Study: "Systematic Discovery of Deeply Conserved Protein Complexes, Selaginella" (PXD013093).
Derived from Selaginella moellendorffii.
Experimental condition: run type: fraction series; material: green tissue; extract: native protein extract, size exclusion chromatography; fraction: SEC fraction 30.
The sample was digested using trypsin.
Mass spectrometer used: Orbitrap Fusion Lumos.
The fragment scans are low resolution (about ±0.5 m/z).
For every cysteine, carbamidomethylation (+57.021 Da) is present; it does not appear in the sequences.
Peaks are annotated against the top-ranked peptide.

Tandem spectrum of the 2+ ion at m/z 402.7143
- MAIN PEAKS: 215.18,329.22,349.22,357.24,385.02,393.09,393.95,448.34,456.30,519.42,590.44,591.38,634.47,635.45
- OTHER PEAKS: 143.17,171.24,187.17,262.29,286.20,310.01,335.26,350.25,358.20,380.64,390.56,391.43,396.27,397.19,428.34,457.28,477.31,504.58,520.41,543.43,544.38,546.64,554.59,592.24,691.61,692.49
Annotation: {"y2 +SR": 262.29, "y3 +S": 349.22, "y4 +V": 448.34, "y5 +A": 519.42, "y6 +D": 634.47, "b2 +GI": 171.24, "b3 +D": 286.20, "b4 +A": 357.24, "b5 +V": 456.30, "b6 +S": 543.43, "a2": 143.17, "a5": 428.34, "precursor-H2O^2+": 393.95, "y3 M+1": 350.25, "b5 M+1": 457.28, "y5 M+1": 520.41, "y6 M+1": 635.45}
Matches:
* GIDAVSSR | confident
Mods: none
Intensity explained: 53%
Bond coverage: 5 of 7
Measured neutral mass: 803.414 Da
Order not shown by the fragments: G1-I2, S7-R8